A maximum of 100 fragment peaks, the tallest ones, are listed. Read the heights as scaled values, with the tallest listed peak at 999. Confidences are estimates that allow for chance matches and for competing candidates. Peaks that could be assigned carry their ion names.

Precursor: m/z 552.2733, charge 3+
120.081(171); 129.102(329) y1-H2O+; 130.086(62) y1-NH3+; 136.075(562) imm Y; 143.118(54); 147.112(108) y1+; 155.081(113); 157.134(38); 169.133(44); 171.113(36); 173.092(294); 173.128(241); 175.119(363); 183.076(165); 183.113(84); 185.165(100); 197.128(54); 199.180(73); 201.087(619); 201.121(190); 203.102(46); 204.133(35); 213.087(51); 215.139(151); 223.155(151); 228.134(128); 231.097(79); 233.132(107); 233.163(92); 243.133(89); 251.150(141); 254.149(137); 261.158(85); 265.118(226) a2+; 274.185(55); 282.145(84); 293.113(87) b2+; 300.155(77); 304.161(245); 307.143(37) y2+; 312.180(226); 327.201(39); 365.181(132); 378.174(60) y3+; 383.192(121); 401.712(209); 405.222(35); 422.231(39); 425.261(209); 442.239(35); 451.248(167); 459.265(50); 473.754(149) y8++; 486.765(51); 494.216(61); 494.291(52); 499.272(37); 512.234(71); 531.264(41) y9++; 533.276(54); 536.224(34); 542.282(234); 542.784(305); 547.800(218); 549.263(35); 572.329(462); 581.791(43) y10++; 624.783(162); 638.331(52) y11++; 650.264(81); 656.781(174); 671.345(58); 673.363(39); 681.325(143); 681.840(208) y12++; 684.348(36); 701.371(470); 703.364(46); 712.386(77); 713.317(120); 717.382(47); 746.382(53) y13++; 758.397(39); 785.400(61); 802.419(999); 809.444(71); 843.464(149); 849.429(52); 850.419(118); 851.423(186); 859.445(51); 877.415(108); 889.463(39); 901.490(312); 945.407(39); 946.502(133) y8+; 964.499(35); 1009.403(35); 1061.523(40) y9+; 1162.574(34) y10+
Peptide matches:
* YESLTDPTKLEAC(+57.02)K | 0.90
Modifications: carbamidomethylation on C13; Molecular formula: C71H115N17O26S; Taxon: Nasonia vitripennis; Precursor neutral mass: 1653.798 Da
Another precursor seems to contribute: EAVTEFLHR, 2+, precursor 551.28. Ions: y1+ 175.119, b2+ 201.087, b3+ 300.155, y2+ 312.180, y3+ 425.261, y4+ 572.329, y5+ 701.371, y6+ 802.419, y7+ 901.490

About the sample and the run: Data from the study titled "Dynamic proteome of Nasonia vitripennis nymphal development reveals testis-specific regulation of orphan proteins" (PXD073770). The biological material was derived from Nasonia vitripennis. Proteolysis was carried out with trypsin. The measurements were made on Q Exactive HF.